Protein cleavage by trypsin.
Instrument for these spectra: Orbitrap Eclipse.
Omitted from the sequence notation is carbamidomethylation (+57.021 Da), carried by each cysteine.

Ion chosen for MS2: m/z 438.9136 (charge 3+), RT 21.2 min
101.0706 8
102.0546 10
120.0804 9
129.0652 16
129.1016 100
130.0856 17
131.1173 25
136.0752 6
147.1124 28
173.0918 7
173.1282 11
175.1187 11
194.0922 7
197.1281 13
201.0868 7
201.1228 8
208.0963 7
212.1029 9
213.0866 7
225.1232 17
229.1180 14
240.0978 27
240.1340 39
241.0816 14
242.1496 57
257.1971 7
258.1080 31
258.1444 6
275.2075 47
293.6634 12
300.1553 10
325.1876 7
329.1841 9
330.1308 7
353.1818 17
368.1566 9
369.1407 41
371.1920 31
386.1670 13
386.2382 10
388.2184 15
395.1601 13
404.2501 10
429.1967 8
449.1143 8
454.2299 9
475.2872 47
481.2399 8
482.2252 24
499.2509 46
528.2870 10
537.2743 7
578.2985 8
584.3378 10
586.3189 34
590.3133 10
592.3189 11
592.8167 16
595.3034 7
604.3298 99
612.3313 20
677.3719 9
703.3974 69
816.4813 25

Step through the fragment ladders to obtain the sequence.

The precursor has m/z 438.9136 and charge 3+, which gives a neutral mass of 1313.719 Da.

Stepping through the y ions from the C-terminus, beginning from water plus a proton (19.018):
y1 147.1124: +128.0946 = K
y2 275.2075: +128.0951 = K
y3 404.2501: +129.0426 = E
y4 475.2872: +71.0371 = A
y5 604.3298: +129.0426 = E
y6 703.3974: +99.0676 = V
y7 816.4813: +113.0839 = L/I
What remains between the final y ion and the whole peptide (MH+)? 498.24 = an unresolved gap

b ions in order from the N-terminus, measured from a proton (1.007):
b2 242.1496: +241.1423 = possibly L/I + Q (order not shown)
b3 371.1920: +129.0424 = E
b4 499.2509: +128.0589 = Q
b5 612.3313: +113.0804 = L/I

That gives [241.1423 Da]EQLVEAEKK; these steps do not settle the rest. Read L as L or I.

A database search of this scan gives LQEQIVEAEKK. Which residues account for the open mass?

LQ accounts for the 241.1423 gap (calc. 241.143).
Calculated mass 1313.719 Da; observed 1313.719 Da.

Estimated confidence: 0.98
Explained peaks:
101.07 → immonium Q
102.05 → immonium E
129.10 → y1-H2O
130.09 → y1-NH3
147.11 → y1
173.09 → int EA-CO
201.09 → int EA
201.12 → int VE-CO
225.12 → b2-NH3
229.12 → int VE
240.10 → int QE-H2O
240.13 → int EK-H2O
242.15 → b2
257.20 → y2-H2O
258.11 → int QE
258.14 → int EK
275.21 → y2
293.66 → y5-H2O²⁺
300.16 → int VEA
329.18 → int AEK
330.13 → int EAE
353.18 → b3-H2O
368.16 → int QEQ-H2O
371.19 → b3
386.17 → int QEQ
386.24 → y3-H2O
404.25 → y3
429.20 → int VEAE
475.29 → y4
481.24 → b4-H2O
482.23 → b4-NH3
499.25 → b4
528.29 → y9-H2O²⁺
584.34 → a5
586.32 → y5-H2O
592.32 → y10-H2O²⁺
592.82 → y10-NH3²⁺
595.30 → b5-NH3
604.33 → y5
612.33 → b5
703.40 → y6
816.48 → y7